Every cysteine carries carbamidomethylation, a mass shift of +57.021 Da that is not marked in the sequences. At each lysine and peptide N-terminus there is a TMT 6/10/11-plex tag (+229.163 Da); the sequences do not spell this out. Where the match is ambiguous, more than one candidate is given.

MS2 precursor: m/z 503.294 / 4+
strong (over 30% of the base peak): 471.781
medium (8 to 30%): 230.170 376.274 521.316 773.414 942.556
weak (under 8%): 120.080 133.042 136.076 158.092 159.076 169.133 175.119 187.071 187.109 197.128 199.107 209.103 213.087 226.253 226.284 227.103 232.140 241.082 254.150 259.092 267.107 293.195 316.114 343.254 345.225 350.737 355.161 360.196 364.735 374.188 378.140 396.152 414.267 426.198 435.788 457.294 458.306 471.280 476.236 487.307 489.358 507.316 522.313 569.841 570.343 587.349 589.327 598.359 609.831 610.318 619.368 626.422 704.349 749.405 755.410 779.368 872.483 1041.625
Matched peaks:
175.119: y1 +R
232.140: y2 +G
345.225: y3 +L
458.306: y4 +L
587.349: y5 +E
773.414: y7 +GE
872.483: y8 +V
364.735: b5 2+
414.267: b6 2+ +V
942.556: b7 +D
471.781: b7 2+
1041.625: b8 +V
521.316: b8 2+
569.841: b9 2+ +P
158.092: y1-NH3
755.410: y7-H2O
159.076: TG internal
169.133: VP-CO internal
187.071: GE internal
197.128: VP internal
241.082: EE-H2O internal
254.150: PVG internal
259.092: EE internal
316.114: GEE internal
230.170: cleaved tag
570.343: b9 2+ isotope
Top hit: RTGAIVDVPVGEELLGR
Estimated confidence: very strong
Modified residues: only the fixed ones | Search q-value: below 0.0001 | Protein match: ATP synthase F(1) complex subunit alpha, mitochondrial (ATP5F1A, P25705) | Position in protein: 133-149

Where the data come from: Sample origin: Homo sapiens. Conditions of this sample: strain: SaOS-2; material: osteosarcoma cells; tmt mix: MST4 overexpression and empty vector control, three replicates each. Digestion enzyme: trypsin. Instrument: Orbitrap Fusion, HCD.